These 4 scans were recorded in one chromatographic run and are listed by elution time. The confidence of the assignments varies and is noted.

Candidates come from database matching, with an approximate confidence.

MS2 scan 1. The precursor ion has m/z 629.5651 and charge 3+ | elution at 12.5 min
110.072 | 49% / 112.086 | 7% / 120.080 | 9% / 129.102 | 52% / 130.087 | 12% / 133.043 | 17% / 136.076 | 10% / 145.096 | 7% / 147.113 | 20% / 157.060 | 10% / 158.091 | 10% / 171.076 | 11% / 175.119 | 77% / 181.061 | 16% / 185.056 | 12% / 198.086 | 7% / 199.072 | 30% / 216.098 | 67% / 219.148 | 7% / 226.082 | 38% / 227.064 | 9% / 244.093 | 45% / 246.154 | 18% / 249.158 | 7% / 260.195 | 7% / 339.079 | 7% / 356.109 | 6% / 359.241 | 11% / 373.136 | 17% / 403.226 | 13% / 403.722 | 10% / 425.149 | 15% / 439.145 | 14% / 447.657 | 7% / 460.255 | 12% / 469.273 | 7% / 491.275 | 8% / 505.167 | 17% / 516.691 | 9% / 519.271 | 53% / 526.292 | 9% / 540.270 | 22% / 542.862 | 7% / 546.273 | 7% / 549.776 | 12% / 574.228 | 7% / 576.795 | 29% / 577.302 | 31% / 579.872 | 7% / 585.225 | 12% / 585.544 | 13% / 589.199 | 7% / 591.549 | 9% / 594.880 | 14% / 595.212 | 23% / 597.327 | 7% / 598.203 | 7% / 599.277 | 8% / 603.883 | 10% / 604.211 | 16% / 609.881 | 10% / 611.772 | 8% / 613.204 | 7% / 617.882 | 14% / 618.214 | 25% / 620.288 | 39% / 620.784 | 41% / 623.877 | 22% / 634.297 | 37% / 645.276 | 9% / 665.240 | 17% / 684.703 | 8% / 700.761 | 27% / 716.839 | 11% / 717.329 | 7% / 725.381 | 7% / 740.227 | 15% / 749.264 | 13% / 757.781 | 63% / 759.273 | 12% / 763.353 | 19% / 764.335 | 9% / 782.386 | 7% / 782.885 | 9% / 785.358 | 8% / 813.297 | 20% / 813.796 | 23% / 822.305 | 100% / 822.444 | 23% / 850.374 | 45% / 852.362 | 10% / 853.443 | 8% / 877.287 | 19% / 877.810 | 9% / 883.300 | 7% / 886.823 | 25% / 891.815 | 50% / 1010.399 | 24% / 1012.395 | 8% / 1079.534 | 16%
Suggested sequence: no peptide assigned

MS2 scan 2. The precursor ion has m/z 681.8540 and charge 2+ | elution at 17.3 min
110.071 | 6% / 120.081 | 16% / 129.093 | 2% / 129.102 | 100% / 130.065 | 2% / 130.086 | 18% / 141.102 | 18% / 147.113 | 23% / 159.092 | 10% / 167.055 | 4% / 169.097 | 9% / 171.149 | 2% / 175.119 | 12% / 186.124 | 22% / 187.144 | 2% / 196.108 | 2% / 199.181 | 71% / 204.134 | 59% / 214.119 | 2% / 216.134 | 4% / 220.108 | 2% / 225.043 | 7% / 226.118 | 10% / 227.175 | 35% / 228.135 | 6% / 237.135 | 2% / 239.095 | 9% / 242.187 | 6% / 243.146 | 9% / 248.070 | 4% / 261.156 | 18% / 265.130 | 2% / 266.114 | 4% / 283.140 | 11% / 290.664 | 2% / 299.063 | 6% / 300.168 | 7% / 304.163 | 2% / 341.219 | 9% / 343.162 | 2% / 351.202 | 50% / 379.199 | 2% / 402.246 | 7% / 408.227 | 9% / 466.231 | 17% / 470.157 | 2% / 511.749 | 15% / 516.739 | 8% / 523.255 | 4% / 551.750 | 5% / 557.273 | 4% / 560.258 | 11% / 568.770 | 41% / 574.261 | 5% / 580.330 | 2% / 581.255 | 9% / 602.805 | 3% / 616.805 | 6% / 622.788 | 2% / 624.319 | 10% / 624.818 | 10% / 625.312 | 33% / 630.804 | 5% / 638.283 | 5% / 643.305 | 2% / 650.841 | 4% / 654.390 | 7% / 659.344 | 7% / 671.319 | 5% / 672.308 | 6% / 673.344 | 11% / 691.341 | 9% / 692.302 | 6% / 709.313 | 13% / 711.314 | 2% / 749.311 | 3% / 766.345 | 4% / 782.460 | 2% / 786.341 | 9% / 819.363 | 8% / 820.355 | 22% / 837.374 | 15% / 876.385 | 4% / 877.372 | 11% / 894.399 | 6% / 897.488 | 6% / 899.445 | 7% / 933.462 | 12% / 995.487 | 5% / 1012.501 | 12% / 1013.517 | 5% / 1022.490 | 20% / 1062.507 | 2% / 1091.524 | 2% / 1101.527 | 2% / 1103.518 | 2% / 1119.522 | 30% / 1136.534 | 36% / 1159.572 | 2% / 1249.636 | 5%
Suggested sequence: ILNK(cam)QQDDFGK
Conf.: 0.75
Other candidates: anything else [0.25]
Identified fragments:
- 120.081: Imm-F
- 129.102: y(1)-H2O
- 130.086: y(1)-NH3
- 147.113: y(1)
- 186.124: y(2)-H2O
- 199.181: a(2)
- 204.134: y(2)
- 227.175: b(2)
- 228.135: int. LN
- 300.168: int. NK(cam)
- 341.219: b(3)
- 351.202: y(3)
- 466.231: y(4)
- 511.749: y(8)^2+
- 560.258: y(9)-NH3^2+
- 568.770: y(9)^2+
- 581.255: y(5)
- 616.805: y(10)-NH3^2+
- 625.312: y(10)^2+
- 654.390: b(5)
- 673.344: p-NH3^2+
- 709.313: y(6)
- 782.460: b(6)
- 819.363: y(7)-H2O
- 820.355: y(7)-NH3
- 837.374: y(7)
- 995.487: b(8)-NH3
- 1012.501: b(8)
- 1022.490: y(8)
- 1136.534: y(9)
- 1159.572: b(9)

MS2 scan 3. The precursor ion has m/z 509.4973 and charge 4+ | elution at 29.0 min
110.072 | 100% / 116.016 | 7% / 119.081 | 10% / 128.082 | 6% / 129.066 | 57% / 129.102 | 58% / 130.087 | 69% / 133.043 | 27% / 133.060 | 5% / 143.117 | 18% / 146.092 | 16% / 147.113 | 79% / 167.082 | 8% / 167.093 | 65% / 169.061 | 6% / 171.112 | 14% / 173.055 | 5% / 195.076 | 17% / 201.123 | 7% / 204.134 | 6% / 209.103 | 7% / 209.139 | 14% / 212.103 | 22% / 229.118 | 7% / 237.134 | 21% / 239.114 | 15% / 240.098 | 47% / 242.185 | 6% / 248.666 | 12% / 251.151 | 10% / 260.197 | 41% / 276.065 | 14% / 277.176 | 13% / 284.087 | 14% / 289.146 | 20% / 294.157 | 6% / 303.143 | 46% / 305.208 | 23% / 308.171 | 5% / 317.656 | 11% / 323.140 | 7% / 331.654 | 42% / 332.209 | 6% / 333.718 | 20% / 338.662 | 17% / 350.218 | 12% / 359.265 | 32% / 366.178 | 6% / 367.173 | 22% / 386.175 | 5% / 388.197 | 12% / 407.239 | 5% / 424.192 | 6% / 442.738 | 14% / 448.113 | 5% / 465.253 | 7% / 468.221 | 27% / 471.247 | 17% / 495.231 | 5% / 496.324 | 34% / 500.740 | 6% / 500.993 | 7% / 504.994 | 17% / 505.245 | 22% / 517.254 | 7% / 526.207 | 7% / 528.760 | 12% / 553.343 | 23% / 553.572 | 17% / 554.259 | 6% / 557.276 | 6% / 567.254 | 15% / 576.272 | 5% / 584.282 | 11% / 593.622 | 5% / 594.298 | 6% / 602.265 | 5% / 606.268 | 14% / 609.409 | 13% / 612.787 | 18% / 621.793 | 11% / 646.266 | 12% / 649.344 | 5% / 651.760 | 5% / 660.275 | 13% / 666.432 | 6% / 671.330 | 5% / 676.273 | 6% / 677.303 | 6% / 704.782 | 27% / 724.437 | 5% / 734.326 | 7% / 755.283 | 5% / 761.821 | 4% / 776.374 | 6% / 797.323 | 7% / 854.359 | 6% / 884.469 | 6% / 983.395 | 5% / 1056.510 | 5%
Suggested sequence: QQTQHAVEGD(cam)C(cam)DIHVLK
Conf.: 0.35
Other candidates: QQTQHAVE(cam)GDC(cam)DIHVLK [0.35]; anything else [0.30]
The peaks do not settle the modification site.
Identified fragments, taking the likeliest candidate:
- 110.072: Imm-H
- 129.102: y(1)-H2O
- 130.087: y(1)-NH3
- 133.043: Imm-C(cam)
- 143.117: int. AV-CO
- 147.113: y(1)
- 171.112: int. AV
- 201.123: int. VE-CO
- 209.103: int. HA
- 209.139: int. HV-CO
- 229.118: int. VE
- 237.134: int. HV
- 239.114: b(2)-H2O
- 240.098: b(2)-NH3
- 242.185: y(2)-H2O
- 248.666: y(4)^2+
- 251.151: int. IH
- 260.197: y(2)
- 276.065: int. C(cam)D
- 303.143: b(5)-H2O^2+
- 305.208: y(5)^2+
- 308.171: int. HAV
- 338.662: b(6)-H2O^2+
- 350.218: int. IHV
- 359.265: y(3)
- 366.178: int. DIH
- 367.173: int. TQH
- 388.197: b(7)-H2O^2+
- 442.738: y(7)^2+
- 448.113: int. D(cam)C(cam)D
- 468.221: b(4)-H2O
- 495.231: int. QTQH
- 496.324: y(4)
- 504.994: p-H2O^4+
- 505.245: p-NH3^4+
- 517.254: y(13)^3+
- 526.207: int. C(cam)DIH
- 528.760: y(8)^2+
- 557.276: y(9)^2+
- 567.254: b(10)-H2O^2+
- 593.622: y(15)^3+
- 606.268: b(5)-NH3
- 609.409: y(5)
- 612.787: y(10)-H2O^2+
- 621.793: y(10)^2+
- 671.330: y(11)^2+
- 677.303: b(6)-NH3
- 704.782: b(12)-H2O^2+
- 724.437: y(6)
- 761.821: b(13)-NH3^2+
- 776.374: b(7)-NH3
- 884.469: y(7)
- 1056.510: y(8)

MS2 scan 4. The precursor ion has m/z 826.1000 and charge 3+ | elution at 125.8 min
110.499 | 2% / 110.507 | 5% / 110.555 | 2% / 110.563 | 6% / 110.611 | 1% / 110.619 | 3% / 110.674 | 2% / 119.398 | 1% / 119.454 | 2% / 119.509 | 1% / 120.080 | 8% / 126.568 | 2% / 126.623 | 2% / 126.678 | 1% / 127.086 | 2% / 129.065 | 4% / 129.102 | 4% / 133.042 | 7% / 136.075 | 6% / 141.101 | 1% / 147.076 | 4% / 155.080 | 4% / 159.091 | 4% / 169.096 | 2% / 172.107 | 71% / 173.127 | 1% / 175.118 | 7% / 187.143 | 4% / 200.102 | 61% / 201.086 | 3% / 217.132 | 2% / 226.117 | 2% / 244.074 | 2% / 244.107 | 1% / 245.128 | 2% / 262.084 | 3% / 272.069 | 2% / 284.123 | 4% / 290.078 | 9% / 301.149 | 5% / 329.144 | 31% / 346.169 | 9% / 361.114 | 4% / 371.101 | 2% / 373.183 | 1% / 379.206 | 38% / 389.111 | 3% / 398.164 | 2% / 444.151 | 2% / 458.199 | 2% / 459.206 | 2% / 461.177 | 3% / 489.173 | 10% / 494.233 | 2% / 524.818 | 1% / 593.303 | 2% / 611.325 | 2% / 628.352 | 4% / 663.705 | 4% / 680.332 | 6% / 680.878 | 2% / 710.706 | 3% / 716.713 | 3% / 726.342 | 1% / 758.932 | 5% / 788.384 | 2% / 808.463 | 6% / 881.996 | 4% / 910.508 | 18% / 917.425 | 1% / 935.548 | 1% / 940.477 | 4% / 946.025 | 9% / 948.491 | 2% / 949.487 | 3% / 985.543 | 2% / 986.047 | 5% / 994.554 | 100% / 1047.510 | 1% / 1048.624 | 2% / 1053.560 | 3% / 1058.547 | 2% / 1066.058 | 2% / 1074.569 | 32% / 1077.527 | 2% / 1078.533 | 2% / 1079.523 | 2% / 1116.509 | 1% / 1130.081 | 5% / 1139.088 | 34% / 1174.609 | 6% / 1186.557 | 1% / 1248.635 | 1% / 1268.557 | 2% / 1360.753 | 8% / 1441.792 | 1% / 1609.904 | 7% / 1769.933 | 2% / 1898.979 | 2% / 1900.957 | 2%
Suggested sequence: (cam)-AAEC(cam)PAGFVRPPLIIFSVDGFR
Conf.: 0.90
PTMs: carbamidomethylation on the N-terminus and carbamidomethylation on C4 | Molecular formula: C114H174N30O30S | Monoisotopic mass: 2475.2733 Da | Protein: Autotaxin (ENPP2, Q13822) | Protein positions: 154-175
Identified fragments:
- 120.080: Imm-F
- 129.065: b(1)
- 133.042: Imm-C(cam)
- 141.101: int. PA-CO
- 169.096: int. PA
- 172.107: a(2)
- 175.118: y(1)
- 200.102: b(2)
- 201.086: int. AE
- 226.117: int. PAG
- 262.084: int. EC(cam)-CO
- 272.069: int. EC(cam)-H2O
- 290.078: int. EC(cam)
- 301.149: a(3)
- 329.144: b(3)
- 361.114: int. AEC(cam)
- 373.183: int. PAGF
- 379.206: y(3)
- 461.177: a(4)
- 489.173: b(4)
- 494.233: y(4)
- 593.303: y(5)
- 628.352: int. PAGFVR
- 680.332: y(6)
- 680.878: y(12)^2+
- 716.713: y(19)^3+
- 758.932: y(13)^2+
- 808.463: y(14)^2+
- 881.996: y(15)^2+
- 910.508: y(16)^2+
- 940.477: y(8)
- 946.025: y(17)^2+
- 985.543: y(18)-H2O^2+
- 986.047: y(18)-NH3^2+
- 994.554: y(18)^2+
- 1053.560: y(9)
- 1066.058: y(19)-NH3^2+
- 1074.569: y(19)^2+
- 1116.509: b(10)
- 1130.081: y(20)-H2O^2+
- 1139.088: y(20)^2+
- 1174.609: y(21)^2+
- 1360.753: y(12)

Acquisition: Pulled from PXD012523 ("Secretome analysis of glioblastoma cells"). Organism of origin: Homo sapiens. Protein cleavage by trypsin. The instrument was Q Exactive, and the fragmentation method was HCD.